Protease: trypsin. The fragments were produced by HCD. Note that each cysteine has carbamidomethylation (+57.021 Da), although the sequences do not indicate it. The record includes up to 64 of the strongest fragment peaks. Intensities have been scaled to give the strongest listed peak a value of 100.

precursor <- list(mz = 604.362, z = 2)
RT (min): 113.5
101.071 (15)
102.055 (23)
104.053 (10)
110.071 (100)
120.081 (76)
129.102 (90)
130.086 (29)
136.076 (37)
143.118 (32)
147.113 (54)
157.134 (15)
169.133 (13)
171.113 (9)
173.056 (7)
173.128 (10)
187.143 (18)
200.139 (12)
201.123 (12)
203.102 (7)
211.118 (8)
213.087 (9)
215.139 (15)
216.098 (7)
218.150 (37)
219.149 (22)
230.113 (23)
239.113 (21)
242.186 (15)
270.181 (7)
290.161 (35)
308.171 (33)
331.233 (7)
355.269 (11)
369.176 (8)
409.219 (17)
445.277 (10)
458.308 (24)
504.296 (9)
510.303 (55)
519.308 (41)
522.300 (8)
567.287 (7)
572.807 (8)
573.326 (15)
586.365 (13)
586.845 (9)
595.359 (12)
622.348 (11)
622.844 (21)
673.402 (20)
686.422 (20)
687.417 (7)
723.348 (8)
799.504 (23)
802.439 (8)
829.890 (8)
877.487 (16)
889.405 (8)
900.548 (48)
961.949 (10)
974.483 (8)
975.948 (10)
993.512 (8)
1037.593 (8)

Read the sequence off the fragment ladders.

The uncharged mass of the precursor at m/z 604.362 (2+) is 1206.709 Da.

y series | from C-terminus | start H2O + H+ (19.018):
y1 147.113: +128.095 = K
y2 218.150: +71.037 = A
y3 331.233: +113.083 = L/I
y4 445.277: +114.044 = N
y6 686.422: +241.145 = a gap (could be L/I + Q, in either order)
y7 799.504: +113.082 = L/I
y8 900.548: +101.044 = T
Spacing between the final y ion and MH+: 307.17 = a stretch that the mass alone does not identify

b ladder, read from the N-terminal end, beginning with a proton (1.007):
b2 171.113: +170.106 = a gap (could be A + V, or G + L/I, in either order)
b3 308.171: +137.058 = H
b4 409.219: +101.048 = T
b5 522.300: +113.081 = L/I
b 877.487: +355.187 = a stretch that the mass alone does not identify
Spacing between the final b ion and MH+ minus water: 312.22 = a mass that would fit R + R

These singly charged ions give only part of the sequence: {170.106}HTL{241.145}NLAK. L stands for leucine or isoleucine, which have the same mass.

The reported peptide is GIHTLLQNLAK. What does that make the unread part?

- GI: calculated 170.106, observed 170.106
- LQ: calculated 241.143, observed 241.145
Total: 1206.708 Da calculated, 1206.709 Da from the precursor.

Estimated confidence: very strong
Marked peaks:
y1	147.11
y2	218.15
y3	331.23
y4	445.28
y6	686.42
y7	799.50
y8	900.55
y9^2	519.31
b2	171.11
b3	308.17
b4	409.22
b5	522.30
b8	877.49
y1-18	129.10
y1-17	130.09
y2-18	200.14
y2-17	201.12
y9-18^2	510.30
b3-18	290.16
b5-18	504.30
a2	143.12
parent-18^2	595.36
internal TL-28	187.14
internal HT-28	211.12
internal TL	215.14
internal HT	239.11
imm. Q	101.07
imm. H	110.07